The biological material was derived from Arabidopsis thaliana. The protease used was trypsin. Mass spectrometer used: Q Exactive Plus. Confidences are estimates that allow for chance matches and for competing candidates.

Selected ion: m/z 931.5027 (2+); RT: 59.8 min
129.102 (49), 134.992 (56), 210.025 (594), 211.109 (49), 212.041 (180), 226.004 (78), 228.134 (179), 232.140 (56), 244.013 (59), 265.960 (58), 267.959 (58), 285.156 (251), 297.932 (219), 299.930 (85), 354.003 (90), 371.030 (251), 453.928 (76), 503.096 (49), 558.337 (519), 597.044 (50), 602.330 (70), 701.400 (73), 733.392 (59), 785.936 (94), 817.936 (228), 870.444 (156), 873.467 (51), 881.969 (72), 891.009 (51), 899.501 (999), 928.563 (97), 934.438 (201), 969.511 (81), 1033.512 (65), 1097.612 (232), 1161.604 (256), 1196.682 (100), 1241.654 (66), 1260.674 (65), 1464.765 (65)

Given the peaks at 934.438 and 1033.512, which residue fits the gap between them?
Gap of 99.074 observed, consistent with residue mass 99.068 for valine (V).

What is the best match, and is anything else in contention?
VQGLGFVKVNM(ox)DGVGIGR
Chance of being right: 99%
Next best: none

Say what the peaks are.
899.501 [prec-CH4SO^2] | 558.337 [y6] | 1161.604 [y11] | 285.156 [b3] | 1097.612 [y11-CH4SO] | 817.936 [y16^2] | 934.438 [y9] | 228.134 [b2] | 870.444 [y9-CH4SO] | 1196.682 [y12-CH4SO] | 928.563 [b9] | 785.936 [y16-CH4SO^2] | 969.511 [y10-CH4SO] | 701.400 [b7] | 881.969 [y17^2] | 602.330 [b6] | 1260.674 [y12] | 1464.765 [y14] | 1033.512 [y10] | 232.140 [y2] | 211.109 [b2-NH3]

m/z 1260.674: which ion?
The identity of the m/z 1260.674 peak is y12: the last 12 residues (VKVNMDGVGIGR), charge 1+.

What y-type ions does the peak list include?
y2, y6, y9, y10, y11, y12, y14, y16 and y17.

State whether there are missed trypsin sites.
The missed-cleavage count is 1, with no cut after K8.